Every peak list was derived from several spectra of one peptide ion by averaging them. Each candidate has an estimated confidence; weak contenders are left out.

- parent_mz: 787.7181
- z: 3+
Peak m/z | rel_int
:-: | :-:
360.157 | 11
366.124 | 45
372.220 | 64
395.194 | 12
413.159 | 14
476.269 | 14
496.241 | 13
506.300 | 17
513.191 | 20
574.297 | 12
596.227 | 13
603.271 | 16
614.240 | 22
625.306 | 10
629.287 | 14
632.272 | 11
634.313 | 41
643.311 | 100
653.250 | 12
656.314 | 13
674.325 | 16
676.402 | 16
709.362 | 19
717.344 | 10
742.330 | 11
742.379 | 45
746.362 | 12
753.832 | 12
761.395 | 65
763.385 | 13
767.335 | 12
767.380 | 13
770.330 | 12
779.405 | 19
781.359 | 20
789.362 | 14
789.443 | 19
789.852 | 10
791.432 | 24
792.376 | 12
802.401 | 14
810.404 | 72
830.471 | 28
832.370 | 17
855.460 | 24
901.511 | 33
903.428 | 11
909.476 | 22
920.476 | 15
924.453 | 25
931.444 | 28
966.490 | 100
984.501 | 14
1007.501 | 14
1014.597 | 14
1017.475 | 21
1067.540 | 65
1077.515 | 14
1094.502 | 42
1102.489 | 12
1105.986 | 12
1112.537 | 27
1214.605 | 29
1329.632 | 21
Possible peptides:
1. VTGAPFTGAEYPGEELVFTYGR [probable]
Modifications: none; Molecular formula: C109H157N25O34; Explained intensity: 31%; Bonds covered: 9 of 21; Residues the ladder does not order: V1-A9, P12-E14, Y20-R22
Explained peaks:
395.19: y3
496.24: y4
643.31: y5
742.38: y6
855.46: y7
984.50: y8
634.31: y11++
802.40: b9
931.44: b10
1094.50: b11
625.31: y5-H2O
966.49: y8-H2O
413.16: internal PGEE
603.27: internal PFTGAE

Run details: The analysed material came from Zea mays. Fragmented by CID.